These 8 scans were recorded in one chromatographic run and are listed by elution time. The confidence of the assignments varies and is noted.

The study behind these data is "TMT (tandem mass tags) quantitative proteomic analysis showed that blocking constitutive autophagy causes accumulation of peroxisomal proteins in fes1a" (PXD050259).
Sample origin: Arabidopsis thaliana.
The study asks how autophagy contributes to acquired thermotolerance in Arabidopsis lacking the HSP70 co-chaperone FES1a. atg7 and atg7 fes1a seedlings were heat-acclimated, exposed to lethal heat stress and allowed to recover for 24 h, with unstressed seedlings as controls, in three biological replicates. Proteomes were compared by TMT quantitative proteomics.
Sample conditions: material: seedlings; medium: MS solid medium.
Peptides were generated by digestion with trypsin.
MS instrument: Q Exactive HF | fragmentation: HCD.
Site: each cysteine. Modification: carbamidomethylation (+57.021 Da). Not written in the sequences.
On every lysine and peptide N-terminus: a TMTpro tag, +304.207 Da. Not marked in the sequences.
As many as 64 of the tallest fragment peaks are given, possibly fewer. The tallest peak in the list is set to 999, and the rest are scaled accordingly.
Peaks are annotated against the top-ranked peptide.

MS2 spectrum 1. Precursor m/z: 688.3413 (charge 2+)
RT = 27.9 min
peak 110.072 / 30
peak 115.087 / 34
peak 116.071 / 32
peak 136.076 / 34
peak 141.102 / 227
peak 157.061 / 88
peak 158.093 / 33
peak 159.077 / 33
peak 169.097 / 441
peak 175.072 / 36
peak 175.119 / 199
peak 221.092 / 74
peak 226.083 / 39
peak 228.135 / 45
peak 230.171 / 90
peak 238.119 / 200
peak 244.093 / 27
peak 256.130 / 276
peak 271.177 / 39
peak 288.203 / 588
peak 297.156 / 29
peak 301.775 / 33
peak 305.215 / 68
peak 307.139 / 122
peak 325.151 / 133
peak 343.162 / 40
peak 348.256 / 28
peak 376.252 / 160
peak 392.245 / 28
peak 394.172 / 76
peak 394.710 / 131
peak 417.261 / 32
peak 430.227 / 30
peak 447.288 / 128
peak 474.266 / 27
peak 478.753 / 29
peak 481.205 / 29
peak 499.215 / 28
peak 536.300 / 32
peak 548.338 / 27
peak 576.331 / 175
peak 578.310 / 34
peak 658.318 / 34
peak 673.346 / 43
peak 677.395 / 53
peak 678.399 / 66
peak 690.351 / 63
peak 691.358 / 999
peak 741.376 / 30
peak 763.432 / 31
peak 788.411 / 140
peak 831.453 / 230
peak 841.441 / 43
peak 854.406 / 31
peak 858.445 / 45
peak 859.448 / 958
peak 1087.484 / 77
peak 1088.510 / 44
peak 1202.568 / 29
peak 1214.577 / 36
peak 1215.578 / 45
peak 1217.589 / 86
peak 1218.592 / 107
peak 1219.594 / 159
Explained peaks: 175.12 (y1); 288.20 (y2); 854.41 (y8); 392.25 (b1); 578.31 (b3); 741.38 (b4); 1087.48 (b8); 158.09 (y1-NH3); 271.18 (y2-NH3); 136.08 (imm Y); 305.22 (intact tag)
Candidate peptides:
#1 SEGYSGSDIR picked at isotope +1 (confidence 70%)

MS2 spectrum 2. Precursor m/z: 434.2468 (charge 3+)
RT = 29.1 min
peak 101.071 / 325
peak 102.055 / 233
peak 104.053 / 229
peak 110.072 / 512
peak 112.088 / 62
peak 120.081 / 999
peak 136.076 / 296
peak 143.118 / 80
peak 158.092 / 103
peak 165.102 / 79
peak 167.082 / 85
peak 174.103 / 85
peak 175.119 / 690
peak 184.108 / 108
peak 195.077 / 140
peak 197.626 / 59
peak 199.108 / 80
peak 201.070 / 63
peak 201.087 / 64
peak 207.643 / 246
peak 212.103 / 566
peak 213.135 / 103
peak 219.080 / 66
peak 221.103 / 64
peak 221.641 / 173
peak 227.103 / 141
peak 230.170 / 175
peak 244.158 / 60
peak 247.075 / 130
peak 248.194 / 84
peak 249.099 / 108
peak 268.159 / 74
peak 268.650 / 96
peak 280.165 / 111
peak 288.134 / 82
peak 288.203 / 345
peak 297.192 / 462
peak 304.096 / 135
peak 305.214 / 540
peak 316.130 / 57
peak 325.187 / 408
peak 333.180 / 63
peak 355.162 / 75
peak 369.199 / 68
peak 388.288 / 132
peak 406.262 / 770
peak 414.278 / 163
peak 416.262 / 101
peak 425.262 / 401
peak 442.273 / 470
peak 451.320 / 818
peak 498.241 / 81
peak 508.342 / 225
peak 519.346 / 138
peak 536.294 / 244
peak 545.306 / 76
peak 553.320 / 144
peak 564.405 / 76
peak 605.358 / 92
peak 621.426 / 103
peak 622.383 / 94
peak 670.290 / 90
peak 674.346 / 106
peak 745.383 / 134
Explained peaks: 175.12 (y1); 416.26 (y4); 545.31 (y5); 674.35 (y6); 745.38 (y7); 442.27 (b1); 221.64 (b1++); 158.09 (y1-NH3); 414.28 (a1); 102.06 (imm E); 110.07 (imm H); 112.09 (imm R-NH3); 305.21 (intact tag)
Candidate peptides:
#1 HLAEEAVAR picked at isotope +1 (confidence 90%)

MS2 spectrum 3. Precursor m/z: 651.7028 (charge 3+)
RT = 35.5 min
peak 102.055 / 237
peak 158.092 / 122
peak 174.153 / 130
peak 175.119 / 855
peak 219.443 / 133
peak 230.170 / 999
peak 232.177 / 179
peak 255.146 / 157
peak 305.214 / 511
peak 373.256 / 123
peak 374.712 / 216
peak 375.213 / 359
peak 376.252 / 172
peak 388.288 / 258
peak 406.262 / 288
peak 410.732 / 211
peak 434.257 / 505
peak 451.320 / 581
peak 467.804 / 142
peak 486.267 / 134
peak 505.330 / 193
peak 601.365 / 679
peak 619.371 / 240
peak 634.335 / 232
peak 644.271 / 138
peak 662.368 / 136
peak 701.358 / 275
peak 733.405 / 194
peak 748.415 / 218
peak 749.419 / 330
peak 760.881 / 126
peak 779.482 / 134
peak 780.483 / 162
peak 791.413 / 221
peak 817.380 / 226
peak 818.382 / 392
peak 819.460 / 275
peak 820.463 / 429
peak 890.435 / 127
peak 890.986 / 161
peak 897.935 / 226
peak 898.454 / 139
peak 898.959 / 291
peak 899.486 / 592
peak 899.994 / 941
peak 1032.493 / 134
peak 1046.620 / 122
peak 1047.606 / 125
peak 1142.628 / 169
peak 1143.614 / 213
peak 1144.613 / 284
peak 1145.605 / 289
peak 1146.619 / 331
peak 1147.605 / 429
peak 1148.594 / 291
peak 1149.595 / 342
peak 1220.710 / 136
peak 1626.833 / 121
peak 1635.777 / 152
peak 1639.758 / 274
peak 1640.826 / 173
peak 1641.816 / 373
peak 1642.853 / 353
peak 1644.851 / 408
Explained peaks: 175.12 (y1); 373.26 (y3); 467.80 (y5++); 376.25 (b1); 634.34 (b3); 733.41 (b4); 158.09 (y1-NH3); 102.06 (imm E); 305.21 (intact tag)
Candidate peptides:
#1 AEEVGGGDKEVVR (confidence 80%)

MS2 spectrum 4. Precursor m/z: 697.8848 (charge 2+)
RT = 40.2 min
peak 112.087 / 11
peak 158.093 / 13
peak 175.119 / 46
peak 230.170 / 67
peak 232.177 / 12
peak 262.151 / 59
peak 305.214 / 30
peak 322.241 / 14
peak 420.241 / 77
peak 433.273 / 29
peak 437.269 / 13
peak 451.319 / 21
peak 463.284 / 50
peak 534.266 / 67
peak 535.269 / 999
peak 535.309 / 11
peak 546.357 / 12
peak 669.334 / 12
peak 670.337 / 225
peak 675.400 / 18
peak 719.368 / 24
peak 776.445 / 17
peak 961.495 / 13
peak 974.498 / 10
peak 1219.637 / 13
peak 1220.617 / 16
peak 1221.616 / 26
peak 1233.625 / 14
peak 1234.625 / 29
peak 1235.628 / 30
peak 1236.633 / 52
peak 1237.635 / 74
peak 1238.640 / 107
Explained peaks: 175.12 (y1); 262.15 (y2); 719.37 (y6); 961.50 (y8); 433.27 (b1); 546.36 (b2); 675.40 (b3); 776.45 (b4); 158.09 (y1-NH3); 112.09 (imm R-NH3); 305.21 (intact tag)
Candidate peptides:
#1 QLETLNESR picked at isotope +1 (confidence 90%)

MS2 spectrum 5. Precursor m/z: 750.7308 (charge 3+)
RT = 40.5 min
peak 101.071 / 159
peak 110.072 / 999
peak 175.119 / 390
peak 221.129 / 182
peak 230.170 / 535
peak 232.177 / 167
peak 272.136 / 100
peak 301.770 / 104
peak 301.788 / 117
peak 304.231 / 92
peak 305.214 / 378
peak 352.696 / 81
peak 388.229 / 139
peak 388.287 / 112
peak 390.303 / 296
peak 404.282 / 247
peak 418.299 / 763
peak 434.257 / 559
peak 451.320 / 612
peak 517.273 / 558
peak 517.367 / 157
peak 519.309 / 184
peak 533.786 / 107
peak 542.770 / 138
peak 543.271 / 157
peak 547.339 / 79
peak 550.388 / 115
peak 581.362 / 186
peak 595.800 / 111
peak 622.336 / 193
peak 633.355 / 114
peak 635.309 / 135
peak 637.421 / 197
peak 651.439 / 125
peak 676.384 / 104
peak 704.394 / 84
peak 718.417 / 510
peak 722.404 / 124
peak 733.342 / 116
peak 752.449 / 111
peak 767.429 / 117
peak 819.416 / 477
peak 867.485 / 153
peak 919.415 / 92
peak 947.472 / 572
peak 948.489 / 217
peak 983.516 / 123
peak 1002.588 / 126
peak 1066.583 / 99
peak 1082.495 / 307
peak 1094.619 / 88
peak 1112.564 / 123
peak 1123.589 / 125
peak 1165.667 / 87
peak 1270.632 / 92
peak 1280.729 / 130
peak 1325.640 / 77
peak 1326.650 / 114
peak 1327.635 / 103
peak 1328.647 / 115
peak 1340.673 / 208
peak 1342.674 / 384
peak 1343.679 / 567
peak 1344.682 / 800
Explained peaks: 451.32 (y1); 550.39 (y2); 637.42 (y3); 752.45 (y4); 867.49 (y5); 404.28 (b1); 519.31 (b2); 633.36 (b3); 704.39 (b4); 819.42 (b5); 947.47 (b6); 542.77 (b7++); 635.31 (b9++); 101.07 (imm Q); 110.07 (imm H); 305.21 (intact tag); 543.27 (b7++ isotope)
Candidate peptides:
#1 VDNADQHANLDDSVK picked at isotope +1 (confidence 99%)

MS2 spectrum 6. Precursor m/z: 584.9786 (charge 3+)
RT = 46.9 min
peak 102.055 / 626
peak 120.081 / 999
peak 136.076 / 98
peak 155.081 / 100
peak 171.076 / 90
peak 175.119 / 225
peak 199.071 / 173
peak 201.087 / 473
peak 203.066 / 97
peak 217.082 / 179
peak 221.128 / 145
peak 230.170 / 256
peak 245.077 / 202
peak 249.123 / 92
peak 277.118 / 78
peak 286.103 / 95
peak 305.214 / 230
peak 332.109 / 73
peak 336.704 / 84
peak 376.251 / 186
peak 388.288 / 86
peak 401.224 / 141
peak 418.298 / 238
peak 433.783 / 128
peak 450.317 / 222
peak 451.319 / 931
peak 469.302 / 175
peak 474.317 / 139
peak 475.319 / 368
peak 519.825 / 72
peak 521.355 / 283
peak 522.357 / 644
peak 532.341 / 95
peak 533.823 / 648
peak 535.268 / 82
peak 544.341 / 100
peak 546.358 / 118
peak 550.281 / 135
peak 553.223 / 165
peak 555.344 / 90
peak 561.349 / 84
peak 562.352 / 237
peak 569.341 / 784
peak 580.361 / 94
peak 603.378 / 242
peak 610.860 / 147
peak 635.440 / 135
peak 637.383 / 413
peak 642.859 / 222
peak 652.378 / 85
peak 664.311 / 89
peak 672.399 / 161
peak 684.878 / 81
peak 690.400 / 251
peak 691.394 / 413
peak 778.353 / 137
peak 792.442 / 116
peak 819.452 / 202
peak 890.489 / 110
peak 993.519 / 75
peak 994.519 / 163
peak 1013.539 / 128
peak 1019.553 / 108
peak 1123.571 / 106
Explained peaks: 433.78 (b2++); 469.30 (b3++); 533.82 (b4++); 569.34 (b5++); 642.86 (b6++); 201.09 (y2-H2O); 102.06 (imm E); 120.08 (imm F); 305.21 (intact tag)
Candidate peptides:
#1 KEAEAM[Oxidation]TFEA picked at isotope +2 (confidence 98%)

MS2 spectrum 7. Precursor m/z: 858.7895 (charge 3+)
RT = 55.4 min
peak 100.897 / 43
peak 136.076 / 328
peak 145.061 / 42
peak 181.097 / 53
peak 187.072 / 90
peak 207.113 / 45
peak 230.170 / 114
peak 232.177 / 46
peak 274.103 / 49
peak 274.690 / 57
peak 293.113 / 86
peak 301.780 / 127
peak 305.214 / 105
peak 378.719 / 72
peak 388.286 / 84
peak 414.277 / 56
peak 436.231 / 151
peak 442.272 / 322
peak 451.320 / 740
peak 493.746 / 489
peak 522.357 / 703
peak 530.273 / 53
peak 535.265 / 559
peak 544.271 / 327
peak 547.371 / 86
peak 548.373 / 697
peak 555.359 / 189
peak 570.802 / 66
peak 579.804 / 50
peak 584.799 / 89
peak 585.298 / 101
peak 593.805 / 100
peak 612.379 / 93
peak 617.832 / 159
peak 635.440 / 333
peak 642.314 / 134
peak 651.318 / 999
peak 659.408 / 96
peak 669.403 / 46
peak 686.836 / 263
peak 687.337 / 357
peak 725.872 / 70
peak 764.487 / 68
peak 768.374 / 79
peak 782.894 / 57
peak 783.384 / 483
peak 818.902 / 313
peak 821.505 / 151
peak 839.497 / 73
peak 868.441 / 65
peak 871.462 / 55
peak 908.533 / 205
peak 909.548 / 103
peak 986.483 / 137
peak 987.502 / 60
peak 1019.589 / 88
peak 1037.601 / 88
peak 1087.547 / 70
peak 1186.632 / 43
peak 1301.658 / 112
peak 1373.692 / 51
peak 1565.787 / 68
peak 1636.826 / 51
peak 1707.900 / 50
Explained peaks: 451.32 (y1); 548.37 (y2); 274.69 (y2++); 839.50 (y4); 617.83 (b8++); 725.87 (b10++); 783.38 (b11++); 818.90 (b12++); 868.44 (b13++); 659.41 (y3-NH3); 136.08 (imm Y); 305.21 (intact tag)
Candidate peptides:
#1 REESVLTDTDDAVYQPK (confidence 90%)

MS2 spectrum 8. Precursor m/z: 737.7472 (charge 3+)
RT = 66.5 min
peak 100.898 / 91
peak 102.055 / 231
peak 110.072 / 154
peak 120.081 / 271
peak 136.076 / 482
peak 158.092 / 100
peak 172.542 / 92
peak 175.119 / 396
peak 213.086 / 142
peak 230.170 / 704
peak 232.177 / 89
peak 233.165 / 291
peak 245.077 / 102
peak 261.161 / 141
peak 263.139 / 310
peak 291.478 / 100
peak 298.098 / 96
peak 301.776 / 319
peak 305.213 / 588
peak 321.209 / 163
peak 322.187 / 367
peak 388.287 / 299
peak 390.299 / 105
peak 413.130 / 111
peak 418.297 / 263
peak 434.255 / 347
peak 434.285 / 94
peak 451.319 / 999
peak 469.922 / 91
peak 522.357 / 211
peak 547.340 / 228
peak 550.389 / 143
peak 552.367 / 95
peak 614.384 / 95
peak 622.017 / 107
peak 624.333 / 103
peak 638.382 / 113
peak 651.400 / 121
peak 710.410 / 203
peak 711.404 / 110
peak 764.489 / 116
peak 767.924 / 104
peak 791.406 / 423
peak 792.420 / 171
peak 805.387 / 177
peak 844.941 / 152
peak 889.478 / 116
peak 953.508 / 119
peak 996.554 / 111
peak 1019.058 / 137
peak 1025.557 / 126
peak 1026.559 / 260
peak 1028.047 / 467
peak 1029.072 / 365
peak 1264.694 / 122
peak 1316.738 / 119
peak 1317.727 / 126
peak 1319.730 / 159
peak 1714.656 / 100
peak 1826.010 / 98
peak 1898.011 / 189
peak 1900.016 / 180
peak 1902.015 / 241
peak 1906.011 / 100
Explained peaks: 451.32 (y1); 522.36 (y2); 651.40 (y3); 764.49 (y4); 710.41 (y9++); 767.92 (y10++); 434.26 (b1); 547.34 (b2); 791.41 (b4); 844.94 (b11++); 102.06 (imm E); 305.21 (intact tag)
Candidate peptides:
#1 ELEDIERQEIEAK picked at isotope +1 (confidence 99%)